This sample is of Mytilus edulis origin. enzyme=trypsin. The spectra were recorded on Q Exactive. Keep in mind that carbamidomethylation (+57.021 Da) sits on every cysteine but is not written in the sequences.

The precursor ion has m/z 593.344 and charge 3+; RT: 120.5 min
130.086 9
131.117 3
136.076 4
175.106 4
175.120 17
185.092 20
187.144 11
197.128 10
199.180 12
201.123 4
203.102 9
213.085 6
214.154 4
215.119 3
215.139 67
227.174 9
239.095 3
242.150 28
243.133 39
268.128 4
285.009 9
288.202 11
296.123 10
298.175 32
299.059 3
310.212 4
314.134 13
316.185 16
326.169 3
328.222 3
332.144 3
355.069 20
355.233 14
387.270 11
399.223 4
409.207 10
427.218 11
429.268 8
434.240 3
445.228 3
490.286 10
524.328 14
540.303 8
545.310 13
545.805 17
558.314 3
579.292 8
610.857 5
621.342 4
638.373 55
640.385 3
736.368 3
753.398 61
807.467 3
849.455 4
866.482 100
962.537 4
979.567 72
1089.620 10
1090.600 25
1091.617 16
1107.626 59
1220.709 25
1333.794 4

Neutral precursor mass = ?
(m/z − 1.00728) × 3 = 1777.010 Da.

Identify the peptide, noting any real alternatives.
IETTLLQIIDNHVIR (high)

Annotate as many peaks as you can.
175.106: internal-TT-CO; 175.120: y(1); 185.092: internal-TT-H2O; 199.180: internal-LL-CO; 203.102: internal-TT; 214.154: internal-LQ-CO; 215.139: a(2); 227.174: internal-LL; 242.150: internal-LQ; 243.133: b(2); 288.202: y(2); 310.212: internal-TLL-H2O; 314.134: internal-ETT-H2O; 316.185: a(3); 326.169: b(3)-H2O; 328.222: internal-TLL; 332.144: internal-ETT; 355.233: internal-LLQ; 387.270: y(3); 427.218: b(4)-H2O; 429.268: internal-TTLL; 445.228: b(4); 490.286: y(8)++; 524.328: y(4); 540.303: b(5)-H2O; 545.310: y(9)-H2O++; 545.805: y(9)-NH3++; 558.314: b(5); 610.857: y(10)++; 621.342: y(5)-NH3; 638.373: y(5); 736.368: y(6)-NH3; 753.398: y(6); 849.455: y(7)-NH3; 866.482: y(7); 962.537: y(8)-NH3; 979.567: y(8); 1089.620: y(9)-H2O; 1090.600: y(9)-NH3; 1107.626: y(9); 1220.709: y(10); 1333.794: y(11)

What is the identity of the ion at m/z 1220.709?
m/z 1220.709 corresponds to y(10), i.e. the last 10 residues (LQIIDNHVIR), charge 1+.

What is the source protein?
Large ribosomal subunit protein uL3m (MEDL_61899, A0A8S3V8X9), residues 120 to 134.